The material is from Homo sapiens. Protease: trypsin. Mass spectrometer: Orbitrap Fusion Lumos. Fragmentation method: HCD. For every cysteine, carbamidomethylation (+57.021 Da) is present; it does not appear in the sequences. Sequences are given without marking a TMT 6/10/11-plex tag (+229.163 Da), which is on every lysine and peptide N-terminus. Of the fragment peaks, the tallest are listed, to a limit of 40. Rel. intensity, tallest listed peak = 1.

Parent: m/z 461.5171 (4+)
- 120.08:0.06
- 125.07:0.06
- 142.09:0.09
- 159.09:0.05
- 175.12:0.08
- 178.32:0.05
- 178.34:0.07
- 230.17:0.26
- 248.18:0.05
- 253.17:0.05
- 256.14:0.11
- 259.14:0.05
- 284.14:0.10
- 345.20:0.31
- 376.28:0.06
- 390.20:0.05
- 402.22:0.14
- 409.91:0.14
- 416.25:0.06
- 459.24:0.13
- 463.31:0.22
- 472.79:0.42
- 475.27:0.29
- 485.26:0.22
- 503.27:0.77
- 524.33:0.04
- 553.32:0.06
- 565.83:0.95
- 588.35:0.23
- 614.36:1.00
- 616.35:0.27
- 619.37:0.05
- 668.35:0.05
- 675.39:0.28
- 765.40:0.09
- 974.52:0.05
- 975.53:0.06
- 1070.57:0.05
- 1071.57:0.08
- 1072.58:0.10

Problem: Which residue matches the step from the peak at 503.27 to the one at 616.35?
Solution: Difference 113.08, in line with leucine or isoleucine (L/I) (residue mass 113.08).

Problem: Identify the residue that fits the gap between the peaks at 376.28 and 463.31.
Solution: Here the gap is 87.03, a match for serine (S) with its residue mass of 87.03.

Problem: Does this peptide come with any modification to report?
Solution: Yes. Modification list: deamidation on N1.

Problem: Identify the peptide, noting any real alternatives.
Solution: N[Deamidated]GTLPWLRPDSK
Posterior probability: 99%
Close rivals: none close

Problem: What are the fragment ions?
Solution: immonium W 159.09 | tag ion 230.17 | internal PW-CO 256.14 | internal PW 284.14 | b(1) 345.20 | y(1) 376.28 | b(2) 402.22 | y(8)+++ 409.91 | y(5)++ 416.25 | y(2) 463.31 | y(6)++ 472.79 | a(3) 475.27 | b(3)-H2O 485.26 | b(3) 503.27 | internal PWLR 553.32 | y(7)++ 565.83 | a(4) 588.35 | y(8)++ 614.36 | b(4) 616.35 | y(4) 675.39 | internal PWLRPD 765.40

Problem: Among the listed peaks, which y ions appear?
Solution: y1, y2, y4, y5, y6, y7 and y8.

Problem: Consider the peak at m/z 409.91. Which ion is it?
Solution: The identity of the m/z 409.91 peak is y(8)+++: the last 8 residues (PWLRPDSK), charge 3+.